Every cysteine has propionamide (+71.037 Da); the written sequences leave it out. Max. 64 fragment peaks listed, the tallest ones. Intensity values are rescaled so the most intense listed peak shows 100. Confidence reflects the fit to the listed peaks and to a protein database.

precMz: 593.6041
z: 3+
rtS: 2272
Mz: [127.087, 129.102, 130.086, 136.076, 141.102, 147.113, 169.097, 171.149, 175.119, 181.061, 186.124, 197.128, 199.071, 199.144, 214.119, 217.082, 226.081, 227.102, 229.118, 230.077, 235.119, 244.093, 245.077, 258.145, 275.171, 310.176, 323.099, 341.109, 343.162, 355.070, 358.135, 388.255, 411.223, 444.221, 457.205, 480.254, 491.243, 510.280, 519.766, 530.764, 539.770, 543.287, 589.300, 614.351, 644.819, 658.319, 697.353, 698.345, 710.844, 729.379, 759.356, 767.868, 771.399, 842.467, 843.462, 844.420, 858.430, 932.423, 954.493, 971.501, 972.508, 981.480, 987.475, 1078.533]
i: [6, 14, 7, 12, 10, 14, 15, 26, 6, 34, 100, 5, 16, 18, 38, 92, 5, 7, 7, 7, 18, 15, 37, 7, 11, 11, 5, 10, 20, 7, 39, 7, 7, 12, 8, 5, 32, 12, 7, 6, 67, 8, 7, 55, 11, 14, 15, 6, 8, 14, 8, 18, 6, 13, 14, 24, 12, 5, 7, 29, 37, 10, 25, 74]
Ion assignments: y1 at 147.113, y2 at 310.176, y3 at 411.223, y6 at 697.353, y7 at 844.420, y8 at 981.480, y8²⁺ at 491.243, y9 at 1078.533, y9²⁺ at 539.770, y10²⁺ at 589.300, y12²⁺ at 710.844, y13²⁺ at 767.868, b2 at 245.077, y1-H2O at 129.102, y1-NH3 at 130.086, y9-H2O²⁺ at 530.764, y11-NH3²⁺ at 644.819, y13-NH3²⁺ at 759.356, b3-H2O at 341.109, a2 at 217.082, int(DQV) at 343.162, int(NDQ) at 358.135, int(NDQV) at 457.205, Y immonium at 136.076
Likeliest peptide: DENDQVPHFSQATYK - 0.99
Precursor error: -0.2 ppm; Source protein: Cadherin-16 (CDH16, Q5E9G7); Residues: 118-132; Stretches of unproven order: D1-E2, D4-Q5, S10-A12

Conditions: Sample source (organism): Bos taurus. Recorded for this sample: strain: German Holstein; material: kidney cortex and medulla; medium: total mixed ration, 15% crude protein. Proteins were digested with trypsin. Acquired on Q Exactive HF.